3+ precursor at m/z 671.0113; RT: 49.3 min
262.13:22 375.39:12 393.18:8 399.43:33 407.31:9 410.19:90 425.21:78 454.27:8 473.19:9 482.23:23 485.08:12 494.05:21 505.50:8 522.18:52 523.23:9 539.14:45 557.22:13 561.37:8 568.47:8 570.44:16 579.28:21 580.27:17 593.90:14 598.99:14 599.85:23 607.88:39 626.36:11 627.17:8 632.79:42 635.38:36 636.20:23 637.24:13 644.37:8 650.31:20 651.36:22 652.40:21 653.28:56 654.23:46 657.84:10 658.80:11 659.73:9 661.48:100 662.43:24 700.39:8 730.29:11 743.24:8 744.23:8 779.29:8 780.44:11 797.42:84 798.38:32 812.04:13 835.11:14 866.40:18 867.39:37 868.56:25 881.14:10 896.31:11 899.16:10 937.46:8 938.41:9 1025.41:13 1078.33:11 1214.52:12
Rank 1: DVKEEEKQEVPPVVEEK (0.99)
Formula: C87H143N21O33
Monoisotopic mass: 2010.0157 Da
Precursor error: -1.8 ppm
Matched intensity: 27%
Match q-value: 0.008
Neutral mass: 2010.012 Da
Order taken from the database: K7-Q8, P12-K17
Marked peaks: y7++ (399.43), b4-H2O+ (454.27), b8++ (494.05), y14+++ (557.22), y10-H2O++ (568.47), b10-H2O++ (598.99), b10++ (607.88), y16+++ (632.79), y6+ (700.39), b6+ (730.29), y7-NH3+ (780.44), y7+ (797.42), y7+ isotope (798.38), y14++ (835.11), y8+ (896.31), y15++ (899.16), y9+ (1025.41), b10+ (1214.52)

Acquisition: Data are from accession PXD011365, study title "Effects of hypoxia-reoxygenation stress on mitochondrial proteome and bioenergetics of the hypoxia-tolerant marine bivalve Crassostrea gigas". Derived from Magallana gigas. The sample: material: gill mitochondria; extract: phosphoprotein-enriched mitochondrial proteins. Digestion enzyme: trypsin. The experiment used CID for fragmentation. Fragment masses are of low resolution, good to about 0.5 m/z.